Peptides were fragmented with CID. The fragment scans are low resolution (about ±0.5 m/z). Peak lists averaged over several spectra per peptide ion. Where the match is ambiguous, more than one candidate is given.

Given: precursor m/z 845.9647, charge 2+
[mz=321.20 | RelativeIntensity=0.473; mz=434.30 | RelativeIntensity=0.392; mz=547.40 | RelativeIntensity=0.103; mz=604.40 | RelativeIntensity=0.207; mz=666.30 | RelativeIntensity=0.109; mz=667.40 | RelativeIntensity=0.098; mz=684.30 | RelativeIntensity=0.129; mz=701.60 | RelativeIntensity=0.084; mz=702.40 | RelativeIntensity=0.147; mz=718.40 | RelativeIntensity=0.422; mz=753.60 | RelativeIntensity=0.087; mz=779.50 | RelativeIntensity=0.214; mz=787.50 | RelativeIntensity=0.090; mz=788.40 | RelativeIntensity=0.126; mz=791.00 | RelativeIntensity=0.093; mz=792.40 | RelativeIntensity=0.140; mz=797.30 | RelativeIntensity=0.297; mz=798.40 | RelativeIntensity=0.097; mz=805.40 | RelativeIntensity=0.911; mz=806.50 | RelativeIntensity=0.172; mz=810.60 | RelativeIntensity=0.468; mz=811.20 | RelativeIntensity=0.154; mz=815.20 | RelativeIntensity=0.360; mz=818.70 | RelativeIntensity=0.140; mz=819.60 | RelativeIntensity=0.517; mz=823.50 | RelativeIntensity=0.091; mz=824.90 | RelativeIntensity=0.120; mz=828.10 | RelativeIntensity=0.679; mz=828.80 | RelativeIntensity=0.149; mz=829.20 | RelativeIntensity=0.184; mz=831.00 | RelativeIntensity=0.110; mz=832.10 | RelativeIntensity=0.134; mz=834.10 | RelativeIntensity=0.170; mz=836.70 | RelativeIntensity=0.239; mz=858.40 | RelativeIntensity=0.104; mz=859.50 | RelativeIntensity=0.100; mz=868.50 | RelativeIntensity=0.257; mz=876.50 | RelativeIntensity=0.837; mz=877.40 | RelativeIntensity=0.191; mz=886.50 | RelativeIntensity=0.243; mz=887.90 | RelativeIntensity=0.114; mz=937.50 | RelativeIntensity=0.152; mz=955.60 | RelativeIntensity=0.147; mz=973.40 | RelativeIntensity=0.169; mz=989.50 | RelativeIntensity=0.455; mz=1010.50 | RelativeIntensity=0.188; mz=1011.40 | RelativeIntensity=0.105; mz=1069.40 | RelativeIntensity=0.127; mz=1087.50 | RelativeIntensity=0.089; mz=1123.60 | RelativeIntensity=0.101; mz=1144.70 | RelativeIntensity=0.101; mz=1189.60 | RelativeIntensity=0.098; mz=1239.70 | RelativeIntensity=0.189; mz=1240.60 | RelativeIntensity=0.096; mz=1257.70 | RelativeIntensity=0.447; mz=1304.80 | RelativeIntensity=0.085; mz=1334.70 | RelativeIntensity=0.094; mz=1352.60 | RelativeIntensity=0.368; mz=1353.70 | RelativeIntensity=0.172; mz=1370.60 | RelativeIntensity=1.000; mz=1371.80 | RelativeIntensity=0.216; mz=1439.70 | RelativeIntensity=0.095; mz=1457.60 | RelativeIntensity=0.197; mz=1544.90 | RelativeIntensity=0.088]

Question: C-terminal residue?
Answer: The residue is lysine (K).

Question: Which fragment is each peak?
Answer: 321.20 = y3 | 434.30 = y4 | 547.40 = y5 | 604.40 = y6 | 684.30 = b7-H2O | 702.40 = b7 | 718.40 = y7 | 787.50 = a8 or y8-H2O | 788.40 = y8-NH3 | 805.40 = y8 | 806.50 = y8 M+1 | 868.50 = b9-H2O | 876.50 = y9 | 877.40 = y9 M+1 | 886.50 = b9 | 955.60 = b10-H2O | 973.40 = b10 | 989.50 = y10 | 1087.50 = b11 | 1144.70 = b12 | 1189.60 = y12 | 1239.70 = b13-H2O | 1257.70 = b13 | 1304.80 = y13 | 1439.70 = b15-H2O | 1544.90 = b16

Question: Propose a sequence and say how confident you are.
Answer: TTLADSLLASNGIISSK (0.99)